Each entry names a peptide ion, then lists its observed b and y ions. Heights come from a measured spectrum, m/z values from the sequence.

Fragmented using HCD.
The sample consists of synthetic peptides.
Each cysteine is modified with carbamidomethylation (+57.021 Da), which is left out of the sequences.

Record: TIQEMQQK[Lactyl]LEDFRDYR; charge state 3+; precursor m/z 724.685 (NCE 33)
(338.182, 100.00) y(2)
(979.457, 56.88) y(14) 2+
(915.428, 38.94) y(13) 2+
(850.907, 34.11) y(12) 2+
(175.119, 30.10) y(1)
(215.139, 22.09) b(2)
(378.693, 19.06) y(5) 2+
(756.379, 15.60) y(5)
(785.386, 13.66) y(11) 2+
(657.328, 11.41) y(9) 2+
(721.357, 10.59) y(10) 2+
(343.198, 5.95) b(3)
(557.270, 5.52) y(8) 2+
(472.240, 4.31) b(4)
(1113.532, 4.18) y(8)
(453.209, 4.12) y(3)
(500.728, 3.44) y(7) 2+
(871.406, 3.27) y(6)
(436.206, 2.88) y(6) 2+

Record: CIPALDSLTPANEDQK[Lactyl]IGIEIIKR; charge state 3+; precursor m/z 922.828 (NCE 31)
(898.499, 100.00) y(15) 2+
(1247.182, 61.33) y(22) 2+
(949.023, 43.07) y(16) 2+
(828.530, 42.33) y(7)
(1049.081, 35.25) y(18) 2+
(1106.595, 28.61) y(19) 2+
(175.119, 24.46) y(1)
(416.298, 23.00) y(3)
(1005.565, 20.58) y(17) 2+
(849.973, 19.13) y(14) 2+
(941.614, 18.10) y(8)
(658.425, 14.23) y(5)
(303.214, 12.81) y(2)
(1163.137, 12.18) y(20) 2+
(1795.991, 7.74) y(15)
(1384.816, 7.17) y(11)
(1198.655, 6.60) y(21) 2+
(442.212, 6.49) b(4)
(870.439, 4.63) b(8)
(1253.620, 3.86) b(12)
(1141.730, 1.57) y(9)
(1627.901, 1.18) y(13)
(670.323, 0.86) b(6)
(529.382, 0.85) y(4)

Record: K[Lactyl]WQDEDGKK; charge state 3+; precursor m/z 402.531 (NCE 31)
(447.256, 100.00) y(4)
(387.203, 41.72) b(2)
(166.618, 34.77) y(3) 2+
(332.229, 33.18) y(3)
(147.113, 31.47) y(1)
(224.132, 27.27) y(4) 2+
(630.288, 26.68) b(4)
(515.261, 19.84) b(3)
(576.299, 18.25) y(5)
(691.326, 12.98) y(6)
(503.235, 10.61) y(8) 2+
(288.653, 6.27) y(5) 2+
(346.167, 5.41) y(6) 2+
(819.384, 3.43) y(7)
(410.196, 2.91) y(7) 2+
(759.331, 1.75) b(5)
(315.648, 1.19) b(4) 2+
(874.358, 1.18) b(6)
(138.108, 0.54) y(2) 2+
(931.379, 0.15) b(7)
(466.193, 0.07) b(7) 2+

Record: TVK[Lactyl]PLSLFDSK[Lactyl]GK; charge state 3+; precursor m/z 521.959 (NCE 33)
(147.113, 100.00) y(1)
(537.297, 62.50) b(9) 2+
(580.814, 59.86) b(10) 2+
(349.708, 33.23) b(6) 2+
(406.250, 26.25) b(7) 2+
(479.784, 25.78) b(8) 2+
(201.123, 14.94) b(2)

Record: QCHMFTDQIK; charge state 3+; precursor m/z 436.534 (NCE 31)
(147.113, 100.00) y(1)
(604.330, 47.14) y(5)
(503.282, 46.26) y(4)
(260.197, 13.75) y(2)
(510.253, 13.59) y(8) 2+
(426.155, 13.26) b(3)
(751.398, 12.73) y(6)
(376.203, 12.40) y(6) 2+
(388.255, 9.52) y(3)
(289.096, 4.31) b(2)
(920.339, 3.94) b(7)
(882.439, 3.12) y(7)
(590.268, 3.06) y(9) 2+
(557.196, 2.92) b(4)
(279.102, 2.82) b(4) 2+
(704.264, 2.60) b(5)
(213.581, 2.09) b(3) 2+
(403.160, 0.80) b(6) 2+
(460.673, 0.80) b(7) 2+
(1048.397, 0.68) b(8)
(302.669, 0.64) y(5) 2+
(194.631, 0.63) y(3) 2+
(1179.529, 0.21) y(9)

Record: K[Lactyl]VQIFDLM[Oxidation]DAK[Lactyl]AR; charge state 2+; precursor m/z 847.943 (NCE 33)
(428.250, 100.00) b(3)
(300.192, 93.95) b(2)
(175.119, 91.70) y(1)
(1154.551, 78.03) y(9)
(517.309, 58.11) y(4)
(1007.483, 45.14) y(8)
(1267.635, 38.99) y(10)
(892.456, 37.72) y(7)
(1395.694, 31.08) y(11)
(779.372, 29.96) y(6)
(246.156, 20.52) y(2)
(632.336, 18.91) y(5)
(446.272, 14.31) y(3)
(541.334, 11.17) b(4)

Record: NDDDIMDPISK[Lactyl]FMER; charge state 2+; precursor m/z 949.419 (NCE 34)
(1079.555, 100.00) y(8)
(460.131, 41.02) b(4)
(1325.623, 25.56) y(10)
(230.077, 22.96) b(2)
(1194.582, 22.50) y(9)
(175.119, 20.17) y(1)
(869.419, 13.09) y(6)
(345.104, 7.64) b(3)
(582.270, 7.46) y(4)
(573.215, 6.13) b(5)
(1438.707, 4.22) y(11)
(782.387, 3.99) y(5)
(435.202, 3.40) y(3)
(304.162, 3.01) y(2)
(1553.734, 2.90) y(12)